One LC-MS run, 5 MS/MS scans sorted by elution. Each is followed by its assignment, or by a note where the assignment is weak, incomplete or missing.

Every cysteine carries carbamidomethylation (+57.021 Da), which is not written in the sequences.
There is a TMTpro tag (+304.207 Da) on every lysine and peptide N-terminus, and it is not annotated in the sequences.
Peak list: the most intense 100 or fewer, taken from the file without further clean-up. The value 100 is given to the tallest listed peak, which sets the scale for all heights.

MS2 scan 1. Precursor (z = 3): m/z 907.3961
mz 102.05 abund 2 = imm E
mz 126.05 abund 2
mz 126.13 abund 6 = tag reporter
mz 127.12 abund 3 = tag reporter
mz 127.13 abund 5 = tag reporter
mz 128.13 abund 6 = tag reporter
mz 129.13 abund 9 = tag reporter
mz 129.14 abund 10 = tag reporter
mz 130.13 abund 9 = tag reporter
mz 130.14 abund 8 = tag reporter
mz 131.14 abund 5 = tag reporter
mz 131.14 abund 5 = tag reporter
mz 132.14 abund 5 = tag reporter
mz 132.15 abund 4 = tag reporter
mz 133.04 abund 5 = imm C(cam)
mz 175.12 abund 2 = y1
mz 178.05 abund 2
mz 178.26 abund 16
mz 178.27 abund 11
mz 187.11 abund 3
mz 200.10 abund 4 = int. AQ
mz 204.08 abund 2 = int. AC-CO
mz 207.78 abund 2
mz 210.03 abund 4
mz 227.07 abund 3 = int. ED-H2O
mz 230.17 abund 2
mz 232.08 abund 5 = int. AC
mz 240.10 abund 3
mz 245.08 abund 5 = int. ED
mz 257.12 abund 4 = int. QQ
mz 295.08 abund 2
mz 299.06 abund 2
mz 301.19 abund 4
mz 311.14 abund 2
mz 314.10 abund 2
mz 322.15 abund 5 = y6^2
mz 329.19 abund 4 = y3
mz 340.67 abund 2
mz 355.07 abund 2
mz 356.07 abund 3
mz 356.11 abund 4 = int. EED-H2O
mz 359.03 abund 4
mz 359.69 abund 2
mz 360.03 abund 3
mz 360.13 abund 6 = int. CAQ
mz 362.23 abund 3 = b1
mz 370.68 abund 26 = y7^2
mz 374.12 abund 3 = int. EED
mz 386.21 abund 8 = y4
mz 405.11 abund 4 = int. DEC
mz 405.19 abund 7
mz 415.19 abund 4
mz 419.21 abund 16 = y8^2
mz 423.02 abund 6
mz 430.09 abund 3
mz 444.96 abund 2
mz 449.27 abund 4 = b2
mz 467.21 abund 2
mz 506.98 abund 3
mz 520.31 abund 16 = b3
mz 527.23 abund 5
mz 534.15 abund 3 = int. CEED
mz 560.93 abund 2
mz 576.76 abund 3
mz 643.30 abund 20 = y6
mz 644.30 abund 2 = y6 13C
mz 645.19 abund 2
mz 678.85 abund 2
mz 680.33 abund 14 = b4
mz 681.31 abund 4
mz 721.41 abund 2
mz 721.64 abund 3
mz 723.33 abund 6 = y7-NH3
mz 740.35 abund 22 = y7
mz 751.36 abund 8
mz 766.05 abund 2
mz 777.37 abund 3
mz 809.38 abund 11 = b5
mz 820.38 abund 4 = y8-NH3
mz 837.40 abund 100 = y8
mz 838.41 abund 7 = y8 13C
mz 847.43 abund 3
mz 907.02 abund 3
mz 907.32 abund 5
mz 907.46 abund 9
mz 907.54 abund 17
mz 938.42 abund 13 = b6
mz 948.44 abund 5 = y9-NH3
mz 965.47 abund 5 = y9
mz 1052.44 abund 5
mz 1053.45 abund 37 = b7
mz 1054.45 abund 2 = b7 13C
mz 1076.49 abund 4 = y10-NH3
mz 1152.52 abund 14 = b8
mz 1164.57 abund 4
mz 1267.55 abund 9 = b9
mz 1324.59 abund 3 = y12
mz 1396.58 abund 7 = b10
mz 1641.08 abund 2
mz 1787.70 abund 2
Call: GSACEEDVDECAQQPPPCGPGR, 0.99

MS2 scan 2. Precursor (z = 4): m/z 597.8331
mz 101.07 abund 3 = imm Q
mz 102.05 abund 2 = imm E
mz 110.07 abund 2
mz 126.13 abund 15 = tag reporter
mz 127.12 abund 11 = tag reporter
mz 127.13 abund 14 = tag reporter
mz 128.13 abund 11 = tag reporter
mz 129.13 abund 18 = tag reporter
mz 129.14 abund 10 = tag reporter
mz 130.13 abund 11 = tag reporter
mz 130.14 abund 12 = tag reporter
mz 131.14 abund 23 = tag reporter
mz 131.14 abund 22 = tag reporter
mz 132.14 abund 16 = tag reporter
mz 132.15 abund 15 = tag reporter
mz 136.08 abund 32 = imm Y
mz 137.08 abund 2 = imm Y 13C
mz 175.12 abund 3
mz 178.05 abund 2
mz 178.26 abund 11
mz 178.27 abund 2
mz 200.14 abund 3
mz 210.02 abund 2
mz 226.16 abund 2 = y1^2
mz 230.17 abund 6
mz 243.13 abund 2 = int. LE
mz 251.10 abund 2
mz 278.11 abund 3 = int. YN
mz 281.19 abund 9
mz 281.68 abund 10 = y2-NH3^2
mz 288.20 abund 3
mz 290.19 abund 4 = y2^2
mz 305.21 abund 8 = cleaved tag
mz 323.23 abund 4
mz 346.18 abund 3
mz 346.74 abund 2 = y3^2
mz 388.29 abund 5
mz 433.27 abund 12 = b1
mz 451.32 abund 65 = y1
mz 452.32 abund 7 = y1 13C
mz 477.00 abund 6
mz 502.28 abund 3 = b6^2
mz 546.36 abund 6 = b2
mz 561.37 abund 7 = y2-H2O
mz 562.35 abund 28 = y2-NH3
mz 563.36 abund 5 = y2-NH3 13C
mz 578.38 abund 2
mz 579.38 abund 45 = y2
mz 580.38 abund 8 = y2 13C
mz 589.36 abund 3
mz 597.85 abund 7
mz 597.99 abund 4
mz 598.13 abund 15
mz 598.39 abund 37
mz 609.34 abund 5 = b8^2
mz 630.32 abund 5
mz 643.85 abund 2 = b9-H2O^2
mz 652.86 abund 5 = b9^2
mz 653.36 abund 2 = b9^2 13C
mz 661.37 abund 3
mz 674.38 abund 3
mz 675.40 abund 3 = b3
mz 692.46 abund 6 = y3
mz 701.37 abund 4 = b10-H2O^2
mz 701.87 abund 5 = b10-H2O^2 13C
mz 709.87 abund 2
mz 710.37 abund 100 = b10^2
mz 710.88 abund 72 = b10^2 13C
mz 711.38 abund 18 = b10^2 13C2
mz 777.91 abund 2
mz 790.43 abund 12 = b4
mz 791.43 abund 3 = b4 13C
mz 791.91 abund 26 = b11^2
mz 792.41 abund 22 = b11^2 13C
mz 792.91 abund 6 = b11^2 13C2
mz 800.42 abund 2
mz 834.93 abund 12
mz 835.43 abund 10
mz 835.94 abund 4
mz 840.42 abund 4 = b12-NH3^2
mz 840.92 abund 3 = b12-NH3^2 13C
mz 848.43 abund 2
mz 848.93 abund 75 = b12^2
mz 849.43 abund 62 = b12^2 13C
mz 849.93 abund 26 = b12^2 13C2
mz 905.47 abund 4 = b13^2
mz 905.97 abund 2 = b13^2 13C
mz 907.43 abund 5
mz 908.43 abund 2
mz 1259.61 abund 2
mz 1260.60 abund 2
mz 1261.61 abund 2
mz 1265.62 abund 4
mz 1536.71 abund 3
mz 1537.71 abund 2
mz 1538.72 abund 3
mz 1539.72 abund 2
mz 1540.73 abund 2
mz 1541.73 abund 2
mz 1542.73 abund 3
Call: QLEDGRTLSDYNIQK, 0.99

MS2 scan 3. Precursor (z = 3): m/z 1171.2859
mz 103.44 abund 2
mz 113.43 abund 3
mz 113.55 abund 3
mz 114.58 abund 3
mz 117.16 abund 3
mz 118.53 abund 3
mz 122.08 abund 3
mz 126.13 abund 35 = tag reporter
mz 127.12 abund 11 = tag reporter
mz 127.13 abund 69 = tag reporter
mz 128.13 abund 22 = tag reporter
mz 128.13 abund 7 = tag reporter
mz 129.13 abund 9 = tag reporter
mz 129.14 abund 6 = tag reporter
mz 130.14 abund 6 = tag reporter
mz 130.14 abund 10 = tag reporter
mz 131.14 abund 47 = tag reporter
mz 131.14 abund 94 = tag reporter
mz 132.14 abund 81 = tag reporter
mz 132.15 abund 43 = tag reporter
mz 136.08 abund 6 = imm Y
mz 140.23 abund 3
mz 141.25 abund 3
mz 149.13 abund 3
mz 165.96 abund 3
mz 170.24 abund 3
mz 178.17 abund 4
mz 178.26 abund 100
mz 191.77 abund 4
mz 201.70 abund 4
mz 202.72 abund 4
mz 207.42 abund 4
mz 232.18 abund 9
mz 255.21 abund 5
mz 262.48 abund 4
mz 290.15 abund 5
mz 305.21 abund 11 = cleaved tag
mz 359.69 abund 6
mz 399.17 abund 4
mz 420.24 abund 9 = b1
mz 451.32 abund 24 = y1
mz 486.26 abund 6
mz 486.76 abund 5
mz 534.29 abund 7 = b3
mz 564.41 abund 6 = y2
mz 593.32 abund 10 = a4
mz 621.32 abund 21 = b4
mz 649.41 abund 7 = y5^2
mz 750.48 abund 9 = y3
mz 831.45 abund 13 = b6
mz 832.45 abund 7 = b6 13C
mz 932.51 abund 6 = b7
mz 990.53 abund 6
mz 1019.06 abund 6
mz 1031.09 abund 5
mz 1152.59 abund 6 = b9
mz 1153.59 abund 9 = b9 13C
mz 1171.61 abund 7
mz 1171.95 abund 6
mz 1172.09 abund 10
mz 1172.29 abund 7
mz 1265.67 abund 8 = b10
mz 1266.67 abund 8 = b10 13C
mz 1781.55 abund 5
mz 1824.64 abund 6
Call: DGGSPITGYLVEYQEEGDKDWIK, 0.99

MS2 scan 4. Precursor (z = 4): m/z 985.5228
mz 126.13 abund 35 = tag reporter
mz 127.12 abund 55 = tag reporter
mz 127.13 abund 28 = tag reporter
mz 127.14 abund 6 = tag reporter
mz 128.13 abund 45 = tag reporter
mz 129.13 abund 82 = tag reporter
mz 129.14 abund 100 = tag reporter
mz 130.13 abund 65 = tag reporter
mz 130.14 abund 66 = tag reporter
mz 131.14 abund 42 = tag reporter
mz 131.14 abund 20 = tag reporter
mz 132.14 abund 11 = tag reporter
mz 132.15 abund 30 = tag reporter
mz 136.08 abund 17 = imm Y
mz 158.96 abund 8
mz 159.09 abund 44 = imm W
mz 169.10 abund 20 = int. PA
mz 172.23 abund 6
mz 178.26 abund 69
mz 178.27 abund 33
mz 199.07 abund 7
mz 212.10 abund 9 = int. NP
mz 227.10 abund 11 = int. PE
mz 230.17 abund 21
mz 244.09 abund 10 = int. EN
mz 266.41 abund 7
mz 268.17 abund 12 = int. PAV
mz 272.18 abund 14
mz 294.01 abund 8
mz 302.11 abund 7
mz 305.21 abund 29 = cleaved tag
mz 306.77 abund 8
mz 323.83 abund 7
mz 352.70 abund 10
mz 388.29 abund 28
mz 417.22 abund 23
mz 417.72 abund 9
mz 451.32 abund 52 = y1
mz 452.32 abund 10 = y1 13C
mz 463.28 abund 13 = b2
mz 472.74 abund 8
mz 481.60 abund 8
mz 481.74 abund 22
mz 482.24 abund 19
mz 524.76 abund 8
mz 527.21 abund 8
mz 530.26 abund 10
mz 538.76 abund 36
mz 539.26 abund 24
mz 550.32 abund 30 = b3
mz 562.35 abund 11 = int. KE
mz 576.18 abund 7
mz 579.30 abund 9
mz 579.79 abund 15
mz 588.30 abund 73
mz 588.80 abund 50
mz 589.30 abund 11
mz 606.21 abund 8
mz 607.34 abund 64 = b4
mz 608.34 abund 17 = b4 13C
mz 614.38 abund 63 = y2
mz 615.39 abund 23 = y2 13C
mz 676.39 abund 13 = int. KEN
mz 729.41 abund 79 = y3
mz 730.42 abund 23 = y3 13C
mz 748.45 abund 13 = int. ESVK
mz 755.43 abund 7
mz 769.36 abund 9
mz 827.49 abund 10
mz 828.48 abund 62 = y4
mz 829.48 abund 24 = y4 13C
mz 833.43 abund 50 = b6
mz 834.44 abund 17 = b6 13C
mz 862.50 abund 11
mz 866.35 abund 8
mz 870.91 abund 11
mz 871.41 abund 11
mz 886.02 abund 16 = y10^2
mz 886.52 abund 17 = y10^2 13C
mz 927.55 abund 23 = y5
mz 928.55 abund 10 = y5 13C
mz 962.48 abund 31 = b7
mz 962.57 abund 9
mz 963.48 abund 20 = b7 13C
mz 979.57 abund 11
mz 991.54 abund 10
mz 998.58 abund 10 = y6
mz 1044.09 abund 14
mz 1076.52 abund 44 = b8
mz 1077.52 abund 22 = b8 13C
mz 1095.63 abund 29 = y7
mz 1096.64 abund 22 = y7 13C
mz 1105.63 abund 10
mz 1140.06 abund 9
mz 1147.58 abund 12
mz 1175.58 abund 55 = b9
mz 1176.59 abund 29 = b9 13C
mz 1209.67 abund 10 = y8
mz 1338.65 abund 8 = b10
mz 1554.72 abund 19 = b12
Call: GTSGPEENVYSEWLESVKENPAVVDYK, 0.99

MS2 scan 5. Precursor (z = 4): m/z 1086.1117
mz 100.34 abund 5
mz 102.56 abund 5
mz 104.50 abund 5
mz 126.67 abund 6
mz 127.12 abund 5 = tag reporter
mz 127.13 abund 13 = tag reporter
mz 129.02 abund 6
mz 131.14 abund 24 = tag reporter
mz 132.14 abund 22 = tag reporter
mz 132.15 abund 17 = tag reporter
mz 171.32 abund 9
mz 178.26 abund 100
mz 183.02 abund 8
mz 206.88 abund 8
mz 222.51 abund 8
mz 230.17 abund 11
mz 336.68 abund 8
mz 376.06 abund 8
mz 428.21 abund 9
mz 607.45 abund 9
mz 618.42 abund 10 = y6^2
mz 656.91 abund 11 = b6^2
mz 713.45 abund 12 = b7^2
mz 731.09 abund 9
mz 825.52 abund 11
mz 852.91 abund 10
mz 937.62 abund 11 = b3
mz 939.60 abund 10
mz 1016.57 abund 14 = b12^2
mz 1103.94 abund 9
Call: SKIVEFLQSFDEITAMTGDGVNDAPALKK, 0.60

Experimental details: Source species: Mus musculus. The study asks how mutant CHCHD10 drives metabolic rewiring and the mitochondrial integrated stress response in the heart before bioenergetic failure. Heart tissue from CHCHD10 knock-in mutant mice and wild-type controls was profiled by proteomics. The proteins underwent trypsin digestion. Recorded with HCD fragmentation (instrument: Orbitrap Fusion Lumos).